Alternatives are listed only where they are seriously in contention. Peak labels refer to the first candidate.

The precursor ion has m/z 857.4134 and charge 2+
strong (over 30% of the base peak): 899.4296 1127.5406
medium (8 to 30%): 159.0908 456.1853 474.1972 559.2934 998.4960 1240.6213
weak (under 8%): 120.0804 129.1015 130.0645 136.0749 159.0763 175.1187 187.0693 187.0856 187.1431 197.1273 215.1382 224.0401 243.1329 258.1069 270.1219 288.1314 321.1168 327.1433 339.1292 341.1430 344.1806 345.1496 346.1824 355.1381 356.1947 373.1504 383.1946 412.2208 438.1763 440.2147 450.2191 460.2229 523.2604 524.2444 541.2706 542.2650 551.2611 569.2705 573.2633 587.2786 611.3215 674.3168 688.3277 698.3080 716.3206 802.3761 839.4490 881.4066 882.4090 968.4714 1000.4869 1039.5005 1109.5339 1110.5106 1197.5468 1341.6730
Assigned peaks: 899.4296 -> y8, 1127.5406 -> y10, 159.0908 -> immonium W, 998.4960 -> y9, 456.1853 -> b4-H2O, 559.2934 -> y5, 1240.6213 -> y11, 474.1972 -> b4, 1341.6730 -> y12, 882.4090 -> y8-NH3, 175.1187 -> y1, 355.1381 -> b3-H2O, 373.1504 -> b3, 569.2705 -> b5-H2O, 187.1431 -> internal TI-CO, 344.1806 -> internal TIE, 1109.5339 -> y10-H2O, 698.3080 -> b6-H2O, 215.1382 -> internal TI, 674.3168 -> y6, 243.1329 -> internal IE, 460.2229 -> y4, 440.2147 -> internal VPQD, 1110.5106 -> y10-NH3, 345.1496 -> a3, 288.1314 -> internal WT, 542.2650 -> y5-NH3, 341.1430 -> internal PQD, 688.3277 -> a6, 197.1273 -> internal VP, 587.2786 -> b5, 716.3206 -> b6, 802.3761 -> y7, 346.1824 -> y3, 187.0693 -> b2, 159.0763 -> a2, 270.1219 -> internal WT-H2O, 450.2191 -> y8++
Match: EGWTIEVPQDVNGNR
Reliability: secure
Modifications: none; Monoisotopic mass: 1712.8118 Da; Error: +0.3 ppm; Explained intensity: 80%; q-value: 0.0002; Observed mass: 1712.812 Da; Residues whose order the peaks leave open: E1-G2, G13-N14

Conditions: Protease for the digest: trypsin. Instrument for these spectra: Q Exactive HF.